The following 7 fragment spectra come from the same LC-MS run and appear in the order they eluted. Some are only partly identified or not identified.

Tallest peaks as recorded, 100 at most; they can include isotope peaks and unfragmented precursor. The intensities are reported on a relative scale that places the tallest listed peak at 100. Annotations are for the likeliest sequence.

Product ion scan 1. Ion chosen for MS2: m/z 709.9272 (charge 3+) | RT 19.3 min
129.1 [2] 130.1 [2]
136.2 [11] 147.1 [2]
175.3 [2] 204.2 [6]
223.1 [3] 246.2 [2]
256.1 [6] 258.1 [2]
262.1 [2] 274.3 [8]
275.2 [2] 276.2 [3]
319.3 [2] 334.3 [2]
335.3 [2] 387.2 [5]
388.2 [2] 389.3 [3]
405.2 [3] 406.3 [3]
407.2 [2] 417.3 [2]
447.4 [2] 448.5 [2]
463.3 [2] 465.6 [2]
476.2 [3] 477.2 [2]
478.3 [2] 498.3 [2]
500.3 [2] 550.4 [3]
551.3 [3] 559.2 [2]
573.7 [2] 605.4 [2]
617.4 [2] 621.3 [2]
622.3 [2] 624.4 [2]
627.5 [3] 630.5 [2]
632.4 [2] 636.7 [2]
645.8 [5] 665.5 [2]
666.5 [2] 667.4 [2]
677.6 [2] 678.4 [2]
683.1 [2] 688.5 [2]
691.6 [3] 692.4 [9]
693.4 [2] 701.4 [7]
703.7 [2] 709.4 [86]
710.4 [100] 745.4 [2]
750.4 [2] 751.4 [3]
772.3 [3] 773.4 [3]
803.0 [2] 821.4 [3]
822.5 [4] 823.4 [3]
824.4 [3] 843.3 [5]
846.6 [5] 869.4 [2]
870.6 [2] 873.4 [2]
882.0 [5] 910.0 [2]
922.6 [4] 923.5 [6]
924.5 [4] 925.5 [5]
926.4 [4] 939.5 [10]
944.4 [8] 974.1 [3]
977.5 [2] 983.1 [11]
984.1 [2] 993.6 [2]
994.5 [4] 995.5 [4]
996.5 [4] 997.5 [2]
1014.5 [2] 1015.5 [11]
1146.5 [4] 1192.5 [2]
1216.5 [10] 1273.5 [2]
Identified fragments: y1 +K 147.1, y2 +E 276.2, y7 869.4, y10 +GE[Cation:Na]D 1192.5, y11²⁺ +H 665.5, y12²⁺ +C[Carbamidomethyl] 745.4, y13²⁺ +D 803.0, y14²⁺ +S 846.6, y15²⁺ +A 882.0, y16²⁺ +D 939.5, y17²⁺ +S 983.1, b11²⁺ 630.5, y1-H2O 129.1, y1-NH3 130.1, y2-H2O 258.1, a2 223.1, Imm-Y 136.2
Suggested sequence: YSDASDC[Carbamidomethyl]HGEDSQAFC[Carbamidomethyl]EK with a sodium ion in place of a proton (+21.982 Da) (unlocalised)
ID confidence: fairly high

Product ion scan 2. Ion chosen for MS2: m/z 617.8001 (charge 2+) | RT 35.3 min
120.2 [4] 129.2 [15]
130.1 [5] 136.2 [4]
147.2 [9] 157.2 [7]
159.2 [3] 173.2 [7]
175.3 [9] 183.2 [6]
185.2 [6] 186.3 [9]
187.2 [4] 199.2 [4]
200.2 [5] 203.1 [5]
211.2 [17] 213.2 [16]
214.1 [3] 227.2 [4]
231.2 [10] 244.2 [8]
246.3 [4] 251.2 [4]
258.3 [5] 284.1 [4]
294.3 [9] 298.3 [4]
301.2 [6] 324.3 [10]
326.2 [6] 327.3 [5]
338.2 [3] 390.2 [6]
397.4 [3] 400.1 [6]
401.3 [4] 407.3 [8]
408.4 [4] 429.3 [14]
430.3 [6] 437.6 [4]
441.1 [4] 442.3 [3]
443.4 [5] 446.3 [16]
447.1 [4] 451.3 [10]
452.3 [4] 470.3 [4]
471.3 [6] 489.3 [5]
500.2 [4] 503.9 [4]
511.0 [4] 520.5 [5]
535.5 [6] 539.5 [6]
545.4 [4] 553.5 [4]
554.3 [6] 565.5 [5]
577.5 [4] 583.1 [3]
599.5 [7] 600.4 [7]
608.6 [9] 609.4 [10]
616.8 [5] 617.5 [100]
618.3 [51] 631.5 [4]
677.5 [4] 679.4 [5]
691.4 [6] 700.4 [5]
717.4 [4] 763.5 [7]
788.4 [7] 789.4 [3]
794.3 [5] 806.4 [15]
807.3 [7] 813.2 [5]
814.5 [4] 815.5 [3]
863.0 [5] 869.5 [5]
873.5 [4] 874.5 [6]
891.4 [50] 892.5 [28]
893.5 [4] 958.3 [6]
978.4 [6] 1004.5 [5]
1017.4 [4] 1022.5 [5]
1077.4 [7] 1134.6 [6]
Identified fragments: y1 +K 147.2, y4 +PNA 429.3, y6 +ID[Cation:Na] 679.4, y7 +D 794.3, y8 +P 891.4, y8²⁺ 446.3, y9 +I 1004.5, y10²⁺ +T 553.5, b2 +ET 231.2, b4 +IP 441.1, b7 +DID[Cation:Na] 806.4, b9 +PN 1017.4, y2-H2O 200.2, y8-H2O 873.5, b2-H2O 213.2, b3-H2O 326.2, b7-H2O 788.4, a2 203.1, b7-H2O isotope 789.4, b7 isotope 807.3, y8 isotope 892.5
Suggested sequence: ETIPDIDPNAK and a sodium ion in place of a proton (+21.982 Da), position not fixed by the fragments
ID confidence: fairly high

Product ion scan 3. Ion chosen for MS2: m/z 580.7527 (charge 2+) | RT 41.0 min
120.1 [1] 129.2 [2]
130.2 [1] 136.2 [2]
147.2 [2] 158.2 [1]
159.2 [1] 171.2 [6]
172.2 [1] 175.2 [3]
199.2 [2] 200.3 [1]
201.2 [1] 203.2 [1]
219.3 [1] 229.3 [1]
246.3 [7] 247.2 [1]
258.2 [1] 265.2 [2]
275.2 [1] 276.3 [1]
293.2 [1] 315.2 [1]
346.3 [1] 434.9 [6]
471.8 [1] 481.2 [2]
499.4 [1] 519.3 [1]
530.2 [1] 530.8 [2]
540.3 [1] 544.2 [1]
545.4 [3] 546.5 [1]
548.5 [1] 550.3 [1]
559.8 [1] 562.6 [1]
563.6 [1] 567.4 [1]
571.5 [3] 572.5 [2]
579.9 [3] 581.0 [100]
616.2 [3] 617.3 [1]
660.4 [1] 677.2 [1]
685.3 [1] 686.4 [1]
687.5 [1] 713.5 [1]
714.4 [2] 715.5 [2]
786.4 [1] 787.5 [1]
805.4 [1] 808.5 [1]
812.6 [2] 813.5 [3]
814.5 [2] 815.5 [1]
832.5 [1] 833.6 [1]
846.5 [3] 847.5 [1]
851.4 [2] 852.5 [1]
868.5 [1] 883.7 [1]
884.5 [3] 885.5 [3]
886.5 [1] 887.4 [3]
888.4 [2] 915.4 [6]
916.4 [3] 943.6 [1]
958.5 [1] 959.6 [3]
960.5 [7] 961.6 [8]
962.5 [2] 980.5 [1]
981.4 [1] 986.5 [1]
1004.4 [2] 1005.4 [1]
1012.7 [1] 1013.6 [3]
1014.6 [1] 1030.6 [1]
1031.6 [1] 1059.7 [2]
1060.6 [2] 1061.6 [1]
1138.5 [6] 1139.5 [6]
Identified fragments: y1 +R 175.2, y2 +A 246.3, y5 +VAE 545.4, y6 +D 660.4, y7 +W 846.5, y8²⁺ +E[Cation:Na] 499.4, b2 +YE[Cation:Na] 315.2, b4 +WD 616.2, b6 +VA 786.4, b7 +E 915.4, b8 +A 986.5, y1-NH3 158.2, y2-NH3 229.3, y8-NH3 980.5, parent-H2O²⁺ 571.5, Imm-W 159.2, y5 isotope 546.5, b4 isotope 617.3, y7 isotope 847.5, b7 isotope 916.4, y8-NH3 isotope 981.4
Suggested sequence: YEWDVAEAR + a sodium ion in place of a proton (+21.982 Da) (site open)
ID confidence: fairly high

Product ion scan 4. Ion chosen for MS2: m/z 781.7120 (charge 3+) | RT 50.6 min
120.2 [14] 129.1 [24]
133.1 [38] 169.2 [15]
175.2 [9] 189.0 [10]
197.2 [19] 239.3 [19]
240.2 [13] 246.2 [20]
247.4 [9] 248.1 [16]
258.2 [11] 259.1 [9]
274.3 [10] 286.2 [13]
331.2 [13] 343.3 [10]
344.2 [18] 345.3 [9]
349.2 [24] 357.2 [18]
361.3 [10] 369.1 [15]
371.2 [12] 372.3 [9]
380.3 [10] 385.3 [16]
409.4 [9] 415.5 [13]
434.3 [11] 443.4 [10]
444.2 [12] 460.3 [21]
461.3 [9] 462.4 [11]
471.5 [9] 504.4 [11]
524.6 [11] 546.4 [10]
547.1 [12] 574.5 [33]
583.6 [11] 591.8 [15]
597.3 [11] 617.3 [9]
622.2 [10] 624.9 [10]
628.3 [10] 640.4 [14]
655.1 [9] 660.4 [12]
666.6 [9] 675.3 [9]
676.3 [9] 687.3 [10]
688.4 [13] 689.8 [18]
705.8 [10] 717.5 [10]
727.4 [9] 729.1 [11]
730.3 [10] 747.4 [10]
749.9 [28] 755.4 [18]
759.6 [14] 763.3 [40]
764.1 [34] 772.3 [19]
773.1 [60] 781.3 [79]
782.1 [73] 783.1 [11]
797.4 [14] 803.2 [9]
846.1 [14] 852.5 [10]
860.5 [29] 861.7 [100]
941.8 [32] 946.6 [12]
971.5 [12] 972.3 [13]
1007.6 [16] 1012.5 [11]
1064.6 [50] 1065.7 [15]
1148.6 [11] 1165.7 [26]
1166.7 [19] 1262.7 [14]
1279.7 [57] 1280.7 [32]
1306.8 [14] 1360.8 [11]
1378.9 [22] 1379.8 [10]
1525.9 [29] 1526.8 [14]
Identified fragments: y1 +R 175.2, y4 +PST 460.3, y5 +N 574.5, y6 +K[Carbamidomethyl] 759.6, y6²⁺ 380.3, y7 +T 860.5, y8 +F 1007.6, y8²⁺ 504.4, y10 +TG 1165.7, y10²⁺ 583.6, y11 +N 1279.7, y12 +V 1378.9, y13 +F 1525.9, y13²⁺ 763.3, y15²⁺ +PV 861.7, y16²⁺ +C[Carbamidomethyl] 941.8, b3 +TSC[Carbamidomethyl] 349.2, b4 +L 462.4, y2-H2O 258.2, y10-NH3 1148.6, b3-H2O 331.2, a4 434.3, y11²⁺ or b11²⁺ 640.4, b9 or y9 1064.6, y11-NH3 or b11-NH3 1262.7, Imm-F 120.2, y4 isotope 461.3, y10 isotope 1166.7, y11 isotope 1280.7, y12 isotope 1379.8, y13 isotope 1526.8
Suggested sequence: TSC[Carbamidomethyl]LC[Carbamidomethyl]PVFVNTGFTK[Carbamidomethyl]NPSTR
ID confidence: medium

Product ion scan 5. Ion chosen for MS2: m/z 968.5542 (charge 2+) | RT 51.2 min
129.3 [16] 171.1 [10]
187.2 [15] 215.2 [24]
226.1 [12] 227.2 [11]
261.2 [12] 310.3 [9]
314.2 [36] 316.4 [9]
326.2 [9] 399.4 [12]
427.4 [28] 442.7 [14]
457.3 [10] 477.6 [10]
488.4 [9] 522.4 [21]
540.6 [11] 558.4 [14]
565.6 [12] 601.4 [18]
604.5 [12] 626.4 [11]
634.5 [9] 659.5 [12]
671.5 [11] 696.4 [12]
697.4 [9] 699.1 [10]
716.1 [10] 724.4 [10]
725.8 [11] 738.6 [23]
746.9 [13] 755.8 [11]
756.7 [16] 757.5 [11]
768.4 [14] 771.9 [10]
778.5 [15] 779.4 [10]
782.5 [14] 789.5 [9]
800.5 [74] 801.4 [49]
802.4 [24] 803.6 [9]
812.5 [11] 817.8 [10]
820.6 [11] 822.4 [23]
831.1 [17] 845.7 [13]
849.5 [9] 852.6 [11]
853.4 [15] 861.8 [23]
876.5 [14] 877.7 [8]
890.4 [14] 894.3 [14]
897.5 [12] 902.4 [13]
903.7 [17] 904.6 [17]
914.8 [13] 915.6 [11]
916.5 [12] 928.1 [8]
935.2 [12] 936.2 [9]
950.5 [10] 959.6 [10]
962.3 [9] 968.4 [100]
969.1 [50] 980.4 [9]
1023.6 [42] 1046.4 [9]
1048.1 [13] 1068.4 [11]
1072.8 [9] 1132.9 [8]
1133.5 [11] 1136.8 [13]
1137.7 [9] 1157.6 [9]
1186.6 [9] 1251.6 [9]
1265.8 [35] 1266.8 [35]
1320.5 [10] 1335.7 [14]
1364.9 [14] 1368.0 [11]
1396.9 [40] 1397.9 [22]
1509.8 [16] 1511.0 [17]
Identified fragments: y2 +NK 261.2, y6 601.4, y7 +H 738.6, y10 +EGV 1023.6, y12 +GK[Carbamidomethyl] 1265.8, y13 +M 1396.9, y13²⁺ 699.1, y14 +L 1509.8, y16²⁺ +VL 861.8, b2 +TL 215.2, b3 +V 314.2, b4 +L 427.4, b5 +L 540.6, b6 +M 671.5, b12 1335.7, y1-H2O 129.3, y8-NH3 820.6, b5-H2O 522.4, a2 187.2, a4 399.4, a13 1364.9, parent-H2O²⁺ 959.6, y12 isotope 1266.8, y13 isotope 1397.9, y14 isotope 1511.0
Suggested sequence: TLVLLMGK[Carbamidomethyl]EGVHGGLINK
ID confidence: fairly high
Elemental formula: C86H150N24O24S | Monoisotopic mass: 1935.0976 Da | Error: -1.9 ppm

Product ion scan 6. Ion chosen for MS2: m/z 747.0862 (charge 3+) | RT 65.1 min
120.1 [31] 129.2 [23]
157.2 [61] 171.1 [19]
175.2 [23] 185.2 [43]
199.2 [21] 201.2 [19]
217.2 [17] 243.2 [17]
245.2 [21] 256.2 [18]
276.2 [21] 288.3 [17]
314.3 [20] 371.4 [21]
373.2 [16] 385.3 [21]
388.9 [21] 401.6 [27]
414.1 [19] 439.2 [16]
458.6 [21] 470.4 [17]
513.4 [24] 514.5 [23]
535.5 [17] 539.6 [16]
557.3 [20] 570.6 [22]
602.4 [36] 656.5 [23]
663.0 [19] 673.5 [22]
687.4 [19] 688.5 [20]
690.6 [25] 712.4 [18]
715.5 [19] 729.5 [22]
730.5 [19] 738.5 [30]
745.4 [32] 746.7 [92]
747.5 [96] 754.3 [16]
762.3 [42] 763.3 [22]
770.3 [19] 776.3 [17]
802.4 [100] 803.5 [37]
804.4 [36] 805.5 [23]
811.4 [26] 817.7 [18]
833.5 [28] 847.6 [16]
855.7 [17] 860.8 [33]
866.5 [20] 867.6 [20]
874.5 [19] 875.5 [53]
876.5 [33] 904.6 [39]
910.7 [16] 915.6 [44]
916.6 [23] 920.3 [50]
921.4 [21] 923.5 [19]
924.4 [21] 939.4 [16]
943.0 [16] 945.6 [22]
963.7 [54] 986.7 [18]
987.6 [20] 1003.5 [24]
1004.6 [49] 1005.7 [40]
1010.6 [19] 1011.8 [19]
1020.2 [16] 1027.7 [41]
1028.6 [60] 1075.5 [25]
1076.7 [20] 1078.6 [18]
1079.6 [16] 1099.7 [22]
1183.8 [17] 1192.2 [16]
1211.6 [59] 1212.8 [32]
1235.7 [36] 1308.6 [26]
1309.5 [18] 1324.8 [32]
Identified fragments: y6 688.5, y8 +GG 802.4, y9 +L 915.6, y10 +I 1028.6, y11 +A 1099.7, y17²⁺ 920.3, y18²⁺ +S 963.7, b2 +AL 185.2, b9 1027.7, b11 +LA 1211.6, b12 +I 1324.8, b12²⁺ 663.0, b17²⁺ 904.6, a2 157.2, b3 or b6²⁺ 314.3, a4 or y7²⁺ 373.2, Imm-F 120.1, y8 isotope 803.5, y9 isotope 916.6
Suggested sequence: ALESPERPFLAILGGAK[Carbamidomethyl]VADK
ID confidence: medium

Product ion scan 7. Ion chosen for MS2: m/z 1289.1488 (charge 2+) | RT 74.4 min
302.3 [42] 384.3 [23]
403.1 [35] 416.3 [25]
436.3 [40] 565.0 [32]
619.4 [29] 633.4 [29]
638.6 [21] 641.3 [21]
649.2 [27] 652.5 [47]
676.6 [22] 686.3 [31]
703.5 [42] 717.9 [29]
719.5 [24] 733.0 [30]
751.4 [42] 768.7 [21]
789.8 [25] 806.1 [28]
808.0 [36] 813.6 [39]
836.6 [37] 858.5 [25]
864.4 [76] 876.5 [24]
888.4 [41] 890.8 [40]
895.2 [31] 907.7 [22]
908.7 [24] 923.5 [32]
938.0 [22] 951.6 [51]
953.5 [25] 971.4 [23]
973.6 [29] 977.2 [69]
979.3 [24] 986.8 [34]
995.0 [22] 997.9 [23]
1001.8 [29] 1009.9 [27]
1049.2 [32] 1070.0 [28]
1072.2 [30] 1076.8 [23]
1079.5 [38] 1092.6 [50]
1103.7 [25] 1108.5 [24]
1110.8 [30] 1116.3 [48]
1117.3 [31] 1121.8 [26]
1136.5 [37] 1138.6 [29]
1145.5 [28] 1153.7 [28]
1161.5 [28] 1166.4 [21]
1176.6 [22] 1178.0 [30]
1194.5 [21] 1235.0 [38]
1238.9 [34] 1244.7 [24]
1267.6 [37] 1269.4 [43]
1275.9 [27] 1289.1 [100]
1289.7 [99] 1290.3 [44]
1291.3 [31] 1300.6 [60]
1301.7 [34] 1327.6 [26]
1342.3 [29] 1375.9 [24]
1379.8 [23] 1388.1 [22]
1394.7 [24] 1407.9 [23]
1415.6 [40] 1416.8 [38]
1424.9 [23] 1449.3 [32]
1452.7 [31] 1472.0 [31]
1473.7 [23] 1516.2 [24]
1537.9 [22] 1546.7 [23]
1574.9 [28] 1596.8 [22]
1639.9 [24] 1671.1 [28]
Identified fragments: y4 436.3, y11 1153.7, y12 +F 1300.6, y13 +D 1415.6, y18²⁺ 971.4, b4 403.1, b8 751.4, b9 +L 864.4, b13 1424.9, b15 +TA 1596.8, y12 isotope 1301.7, y13 isotope 1416.8
Suggested sequence: TPFGAYGGLLK[Carbamidomethyl]DFTATDLSEFAAK
ID confidence: medium

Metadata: organism=Homo sapiens. The proteins had been digested by trypsin. Spectra from Orbitrap Fusion, fragmentation method HCD. Fragment tolerance: 0.5 m/z.